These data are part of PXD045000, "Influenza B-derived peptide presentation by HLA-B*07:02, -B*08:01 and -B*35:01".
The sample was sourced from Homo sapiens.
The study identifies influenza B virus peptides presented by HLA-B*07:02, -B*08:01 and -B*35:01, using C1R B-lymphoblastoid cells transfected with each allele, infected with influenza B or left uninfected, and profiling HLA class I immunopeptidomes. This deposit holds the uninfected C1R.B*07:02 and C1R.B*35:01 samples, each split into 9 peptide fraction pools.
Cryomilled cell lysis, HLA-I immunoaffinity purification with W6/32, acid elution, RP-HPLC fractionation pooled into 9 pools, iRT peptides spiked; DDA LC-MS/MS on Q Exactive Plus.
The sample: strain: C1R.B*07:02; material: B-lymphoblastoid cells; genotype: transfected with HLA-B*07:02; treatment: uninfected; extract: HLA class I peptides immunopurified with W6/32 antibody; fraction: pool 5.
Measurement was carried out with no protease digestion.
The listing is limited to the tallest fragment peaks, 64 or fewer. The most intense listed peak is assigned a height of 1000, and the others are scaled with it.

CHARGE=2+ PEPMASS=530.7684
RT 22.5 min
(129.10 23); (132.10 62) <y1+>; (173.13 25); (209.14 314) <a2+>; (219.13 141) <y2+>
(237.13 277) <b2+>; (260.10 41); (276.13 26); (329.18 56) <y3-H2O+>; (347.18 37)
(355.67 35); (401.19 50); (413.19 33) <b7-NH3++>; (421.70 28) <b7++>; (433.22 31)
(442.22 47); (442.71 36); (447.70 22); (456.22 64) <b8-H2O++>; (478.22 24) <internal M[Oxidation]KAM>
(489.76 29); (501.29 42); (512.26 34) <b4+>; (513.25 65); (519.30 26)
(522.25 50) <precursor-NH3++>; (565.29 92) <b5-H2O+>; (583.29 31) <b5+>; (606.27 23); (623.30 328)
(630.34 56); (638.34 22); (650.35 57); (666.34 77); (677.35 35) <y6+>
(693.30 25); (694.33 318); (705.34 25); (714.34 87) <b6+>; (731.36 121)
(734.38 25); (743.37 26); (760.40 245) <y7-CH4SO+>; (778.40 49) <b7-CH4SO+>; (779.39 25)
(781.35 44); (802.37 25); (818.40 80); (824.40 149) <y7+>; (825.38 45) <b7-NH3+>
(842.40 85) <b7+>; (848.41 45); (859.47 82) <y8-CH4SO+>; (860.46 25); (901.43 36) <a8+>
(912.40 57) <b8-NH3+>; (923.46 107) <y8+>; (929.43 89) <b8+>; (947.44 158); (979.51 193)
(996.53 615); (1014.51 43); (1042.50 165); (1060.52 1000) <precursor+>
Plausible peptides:
1. HVM[Oxidation]KAMQSL: very strong
Chemical formula: C44H77N13O13S2; Mass error: +1.6 ppm; Explained intensity: 52%; Cleavages seen: 8 of 8; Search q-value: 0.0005; Observed mass: 1059.522 Da